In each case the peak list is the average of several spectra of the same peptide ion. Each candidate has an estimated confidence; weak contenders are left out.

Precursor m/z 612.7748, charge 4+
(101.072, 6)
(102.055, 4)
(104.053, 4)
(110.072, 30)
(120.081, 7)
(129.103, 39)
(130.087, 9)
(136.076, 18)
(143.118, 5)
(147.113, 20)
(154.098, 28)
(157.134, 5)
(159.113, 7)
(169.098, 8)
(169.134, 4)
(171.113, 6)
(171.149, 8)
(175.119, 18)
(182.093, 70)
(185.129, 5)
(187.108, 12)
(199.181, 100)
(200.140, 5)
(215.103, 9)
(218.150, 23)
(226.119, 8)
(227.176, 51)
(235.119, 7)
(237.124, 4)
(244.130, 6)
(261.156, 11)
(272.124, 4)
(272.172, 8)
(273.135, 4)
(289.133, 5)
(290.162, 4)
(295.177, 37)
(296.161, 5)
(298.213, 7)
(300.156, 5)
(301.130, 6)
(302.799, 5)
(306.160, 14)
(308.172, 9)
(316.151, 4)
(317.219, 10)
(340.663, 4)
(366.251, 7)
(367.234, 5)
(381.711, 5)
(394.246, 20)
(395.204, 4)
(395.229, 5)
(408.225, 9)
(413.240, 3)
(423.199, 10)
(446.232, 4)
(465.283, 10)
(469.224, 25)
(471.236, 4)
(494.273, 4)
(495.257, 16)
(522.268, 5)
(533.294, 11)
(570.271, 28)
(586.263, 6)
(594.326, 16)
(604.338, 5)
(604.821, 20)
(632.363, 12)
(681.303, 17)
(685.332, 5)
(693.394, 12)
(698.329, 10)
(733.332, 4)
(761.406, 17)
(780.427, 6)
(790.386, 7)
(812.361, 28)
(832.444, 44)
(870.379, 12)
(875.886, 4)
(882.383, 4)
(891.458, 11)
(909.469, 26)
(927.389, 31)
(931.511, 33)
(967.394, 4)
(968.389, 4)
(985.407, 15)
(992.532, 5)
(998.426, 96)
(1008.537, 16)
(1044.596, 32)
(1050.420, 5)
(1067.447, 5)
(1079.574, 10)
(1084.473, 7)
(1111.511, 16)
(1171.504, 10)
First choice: VDGLHYFSDDKSVDGDQTYMR
Confidence: 0.99
Chemical formula: C105H154N28O38S; Theoretical neutral mass: 2447.0700 Da; Matched intensity: 23%; Bonds covered: 13 of 20; Stretches of unproven order: V1-D2, L4-H5, F7-K11, G15-D16
Peak labels: 175.119 is y1, 306.160 is y2, 469.224 is y3, 570.271 is y4, 698.329 is y5, 870.379 is y7, 985.407 is y8, 1084.473 is y9, 1171.504 is y10, 586.263 is y10^2, 882.383 is y15^2, 215.103 is b2, 272.124 is b3, 522.268 is b5, 685.332 is b6, 875.886 is b16^2, 289.133 is y2-NH3, 681.303 is y5-NH3, 340.663 is y5-H2O^2, 967.394 is y8-H2O, 968.389 is y8-NH3, 1067.447 is y9-NH3, 187.108 is a2, 244.130 is a3, 494.273 is a5, 308.172 is int GLH, 423.199 is int DGLH, 471.236 is int GLHY, 101.072 is imm. Q, 104.053 is imm. M, 110.072 is imm. H, 120.081 is imm. F, 136.076 is imm. Y

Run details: Origin (species): Escherichia coli. How were the ions fragmented? By HCD.